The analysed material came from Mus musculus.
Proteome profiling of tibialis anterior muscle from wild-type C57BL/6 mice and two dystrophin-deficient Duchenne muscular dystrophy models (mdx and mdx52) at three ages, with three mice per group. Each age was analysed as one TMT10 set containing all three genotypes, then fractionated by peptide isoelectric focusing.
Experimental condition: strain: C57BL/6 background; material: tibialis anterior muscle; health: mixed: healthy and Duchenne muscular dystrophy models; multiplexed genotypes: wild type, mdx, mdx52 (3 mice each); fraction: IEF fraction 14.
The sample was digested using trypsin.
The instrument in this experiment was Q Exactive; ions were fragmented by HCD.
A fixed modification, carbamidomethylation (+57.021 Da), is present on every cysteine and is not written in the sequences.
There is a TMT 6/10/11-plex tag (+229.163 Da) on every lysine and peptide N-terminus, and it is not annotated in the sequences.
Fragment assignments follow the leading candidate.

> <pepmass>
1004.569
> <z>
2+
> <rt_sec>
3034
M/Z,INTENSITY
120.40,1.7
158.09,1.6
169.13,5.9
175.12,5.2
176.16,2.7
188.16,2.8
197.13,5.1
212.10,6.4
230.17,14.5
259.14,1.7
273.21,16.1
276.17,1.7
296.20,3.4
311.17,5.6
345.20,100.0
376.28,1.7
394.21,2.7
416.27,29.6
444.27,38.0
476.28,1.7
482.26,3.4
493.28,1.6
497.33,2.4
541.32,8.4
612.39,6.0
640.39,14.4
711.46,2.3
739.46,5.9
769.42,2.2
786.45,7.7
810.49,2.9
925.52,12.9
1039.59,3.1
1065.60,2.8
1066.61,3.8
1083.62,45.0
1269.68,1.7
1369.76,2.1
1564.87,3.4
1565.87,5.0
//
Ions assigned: y1-NH3 = 158.09, VP-CO internal = 169.13, y1 = 175.12, VP internal = 197.13, PN internal = 212.10, tag ion = 230.17, y2-NH3 = 259.14, y2 = 276.17, VPV internal = 296.20, VPN internal = 311.17, b1 = 345.20, a2 = 416.27, b2 = 444.27, y4 = 476.28, PVVAD internal = 482.26, b3 = 541.32, a4 = 612.39, b4 = 640.39, a5 = 711.46, b5 = 739.46, y7-NH3 = 769.42, y7 = 786.45, b6 = 810.49, b7 = 925.52, y10-H2O = 1065.60, y10 = 1083.62, y12 = 1269.68, y15 = 1564.87, y15 iso1 = 1565.87
Sequences that fit:
  DVPVVADPTVPNVTVTR, 99%
Molecular formula: C86[13C]4H151N22[15N]O28
Calculated mass: 2007.1203 Da
Share of listed intensity explained: 89%
Bond coverage: 11 of 16
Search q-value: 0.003
From protein: Rho GDP-dissociation inhibitor 2 (Arhgdib, Q61599)
Location: 54-70
Species: Mus musculus
Residues the ladder does not order: P8-V10, P11-V13, T14-V15